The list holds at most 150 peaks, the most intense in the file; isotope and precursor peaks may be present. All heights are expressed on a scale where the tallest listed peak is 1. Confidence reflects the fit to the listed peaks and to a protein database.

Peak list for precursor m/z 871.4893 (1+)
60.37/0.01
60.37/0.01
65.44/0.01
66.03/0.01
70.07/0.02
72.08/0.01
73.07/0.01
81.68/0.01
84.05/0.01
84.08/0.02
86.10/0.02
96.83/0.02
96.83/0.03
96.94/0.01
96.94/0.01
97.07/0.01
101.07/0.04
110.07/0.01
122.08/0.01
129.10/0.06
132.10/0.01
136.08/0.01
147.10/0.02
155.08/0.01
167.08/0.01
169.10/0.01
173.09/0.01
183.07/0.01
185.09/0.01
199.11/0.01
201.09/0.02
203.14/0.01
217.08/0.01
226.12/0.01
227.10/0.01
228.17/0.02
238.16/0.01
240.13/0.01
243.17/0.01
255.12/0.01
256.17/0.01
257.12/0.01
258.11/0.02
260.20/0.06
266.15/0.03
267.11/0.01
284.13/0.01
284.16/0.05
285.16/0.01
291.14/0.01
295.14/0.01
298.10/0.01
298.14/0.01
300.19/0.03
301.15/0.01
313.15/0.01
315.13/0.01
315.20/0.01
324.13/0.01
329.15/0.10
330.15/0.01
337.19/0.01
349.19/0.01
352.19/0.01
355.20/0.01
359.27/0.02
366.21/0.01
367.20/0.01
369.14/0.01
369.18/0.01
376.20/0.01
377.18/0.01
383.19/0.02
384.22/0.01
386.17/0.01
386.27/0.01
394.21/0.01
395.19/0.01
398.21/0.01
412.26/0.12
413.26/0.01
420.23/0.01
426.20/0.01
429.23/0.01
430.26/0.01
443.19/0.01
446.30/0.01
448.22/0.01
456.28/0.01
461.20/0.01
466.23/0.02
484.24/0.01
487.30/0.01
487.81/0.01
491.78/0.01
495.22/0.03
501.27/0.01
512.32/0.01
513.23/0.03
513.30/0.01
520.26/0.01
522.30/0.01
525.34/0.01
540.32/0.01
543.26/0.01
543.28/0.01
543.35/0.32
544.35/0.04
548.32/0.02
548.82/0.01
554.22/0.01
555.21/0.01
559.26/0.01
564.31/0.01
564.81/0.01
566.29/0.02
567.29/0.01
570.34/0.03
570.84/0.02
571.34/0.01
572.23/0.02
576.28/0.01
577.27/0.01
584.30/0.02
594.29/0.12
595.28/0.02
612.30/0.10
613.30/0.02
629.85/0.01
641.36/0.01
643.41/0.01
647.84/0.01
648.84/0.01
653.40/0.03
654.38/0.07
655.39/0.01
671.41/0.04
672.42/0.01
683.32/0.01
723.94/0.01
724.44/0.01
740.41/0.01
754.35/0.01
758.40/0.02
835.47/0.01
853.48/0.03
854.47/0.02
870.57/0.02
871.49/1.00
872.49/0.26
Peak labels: 132.10 [y1], 260.20 [y2], 359.27 [y3], 446.30 [y4], 543.35 [y5], 671.41 [y6], 201.09 [b2], 329.15 [b3], 426.20 [b4], 513.23 [b5], 612.30 [b6], 525.34 [y5-H2O], 653.40 [y6-H2O], 654.38 [y6-NH3], 495.22 [b5-H2O], 594.29 [b6-H2O], 173.09 [a2], 301.15 [a3], 398.21 [a4], 584.30 [a6], 853.48 [parent-H2O], 854.47 [parent-NH3], 871.49 [parent], 167.08 [int(PS-H2O)], 185.09 [int(PS)], 226.12 [int(QP)], 228.17 [int(VK)], 258.11 [int(EQ)], 266.15 [int(PSV-H2O)], 284.16 [int(PSV)], 313.15 [int(QPS)], 315.20 [int(SVK)], 412.26 [int(PSVK)], 70.07 [immonium P], 72.08 [immonium V], 84.05 [immonium E-H2O], 84.08 [immonium K-NH3], 86.10 [immonium L/I], 101.07 [immonium Q], 330.15 [b3 M+1], 413.26 [int(PSVK) M+1], 544.35 [y5 M+1], 613.30 [b6 M+1], 672.42 [y6 M+1], 872.49 [parent M+1]
Interpretation: AEQPSVKL
Match probability: 0.99
Molecular formula: C38H66N10O13; Calculated mass: 870.4811 Da; Mass error: +1.1 ppm; Share of listed intensity explained: 76%; Bonds covered: 6 of 7; Protein match: E3 ubiquitin-protein ligase TRAF7 (TRAF7, Q6Q0C0); Position in protein: 122-129; Taxon: Homo sapiens; Measured neutral mass: 870.482 Da; Order taken from the database: A1-E2

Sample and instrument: Sample source (organism): Homo sapiens. Recorded for this sample: strain: HMy2.C1R transfected with HLA-B*40:02; material: B lymphoblastoid cells; extract: HLA class I-bound peptides (W6/32 immunoaffinity, acid elution). The peptides went into the measurement without being digested by a protease. These are HCD spectra acquired on Q Exactive.